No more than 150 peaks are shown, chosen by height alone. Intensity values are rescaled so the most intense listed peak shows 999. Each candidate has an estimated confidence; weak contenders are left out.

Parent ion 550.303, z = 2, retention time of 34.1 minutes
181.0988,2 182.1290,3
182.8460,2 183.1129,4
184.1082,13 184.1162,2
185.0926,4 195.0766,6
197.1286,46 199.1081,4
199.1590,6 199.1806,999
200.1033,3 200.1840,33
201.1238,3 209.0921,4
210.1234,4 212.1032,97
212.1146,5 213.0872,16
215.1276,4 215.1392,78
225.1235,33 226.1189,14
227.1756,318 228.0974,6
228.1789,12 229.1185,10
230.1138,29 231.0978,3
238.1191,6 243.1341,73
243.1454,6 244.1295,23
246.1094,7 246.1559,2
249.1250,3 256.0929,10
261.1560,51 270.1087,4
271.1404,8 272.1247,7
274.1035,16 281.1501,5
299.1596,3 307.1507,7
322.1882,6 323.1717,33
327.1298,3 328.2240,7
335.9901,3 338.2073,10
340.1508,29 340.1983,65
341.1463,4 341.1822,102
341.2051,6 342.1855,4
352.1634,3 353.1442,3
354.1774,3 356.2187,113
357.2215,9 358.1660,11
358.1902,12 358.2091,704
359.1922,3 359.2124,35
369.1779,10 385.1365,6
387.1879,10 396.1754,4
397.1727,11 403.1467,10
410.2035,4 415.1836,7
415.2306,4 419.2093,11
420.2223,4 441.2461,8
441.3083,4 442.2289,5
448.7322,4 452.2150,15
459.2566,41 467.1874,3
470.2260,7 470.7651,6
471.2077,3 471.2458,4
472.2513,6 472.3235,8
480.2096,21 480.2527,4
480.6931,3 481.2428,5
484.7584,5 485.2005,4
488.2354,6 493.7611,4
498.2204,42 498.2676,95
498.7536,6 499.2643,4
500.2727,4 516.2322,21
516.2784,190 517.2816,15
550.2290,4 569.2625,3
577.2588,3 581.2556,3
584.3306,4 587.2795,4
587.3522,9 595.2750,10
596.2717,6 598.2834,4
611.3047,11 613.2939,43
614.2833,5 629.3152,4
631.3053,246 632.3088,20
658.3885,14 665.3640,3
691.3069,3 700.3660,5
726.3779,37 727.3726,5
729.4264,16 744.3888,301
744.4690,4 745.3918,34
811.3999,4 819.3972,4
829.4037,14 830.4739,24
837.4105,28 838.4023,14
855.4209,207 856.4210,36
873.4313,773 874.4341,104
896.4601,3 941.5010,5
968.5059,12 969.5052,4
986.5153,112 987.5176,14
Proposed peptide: LIELDGTPNK (0.99)
Modified residues: none | Elemental formula: C48H82N12O17 | Protein: Enolase 2 (eno2, Q8KG25) | Residues: 93-102 | Taxon: Chlorobaculum tepidum | Neutral mass: 1098.591 Da | Order not shown by the fragments: N9-K10
Interpreted peaks:
181.10: internal-TP-H2O
184.11: internal-PN-CO
199.11: internal-TP
199.18: a(2)
200.18: a(2) M+1
201.12: internal-LD-CO
212.10: internal-PN
215.14: internal-IE-CO
225.12: internal-IE-H2O
227.18: b(2)
228.18: b(2) M+1
229.12: internal-LD
243.13: internal-IE
243.15: y(2)-H2O
244.13: y(2)-NH3
256.09: internal-DGT-H2O
261.16: y(2)
274.10: internal-DGT
307.15: y(6)-H2O 2+
328.22: a(3)
338.21: b(3)-H2O
340.20: y(3)-H2O
341.18: y(3)-NH3
341.21: y(3)-H2O M+1
342.19: y(3)-NH3 M+1
356.22: b(3)
357.22: b(3) M+1
358.21: y(3)
359.21: y(3) M+1
387.19: internal-LDGT
415.18: internal-ELDG
441.25: y(4)-H2O
442.23: y(4)-NH3
459.26: y(4)
471.25: internal-IELD
484.76: y(9)-H2O 2+
493.76: y(9) 2+
498.27: y(5)-H2O
516.28: y(5)
517.28: y(5) M+1
584.33: b(5)
613.29: y(6)-H2O
614.28: y(6)-NH3
631.31: y(6)
632.31: y(6) M+1
726.38: y(7)-H2O
744.39: y(7)
745.39: y(7) M+1
855.42: y(8)-H2O
856.42: y(8)-H2O M+1
873.43: y(8)
874.43: y(8) M+1
968.51: y(9)-H2O
969.51: y(9)-H2O M+1
986.52: y(9)
987.52: y(9) M+1

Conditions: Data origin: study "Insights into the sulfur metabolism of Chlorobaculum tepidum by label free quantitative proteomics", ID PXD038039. Sample source (organism): Chlorobaculum tepidum TLS. The protein sample was treated with trypsin for digestion. MS/MS fragmentation: HCD.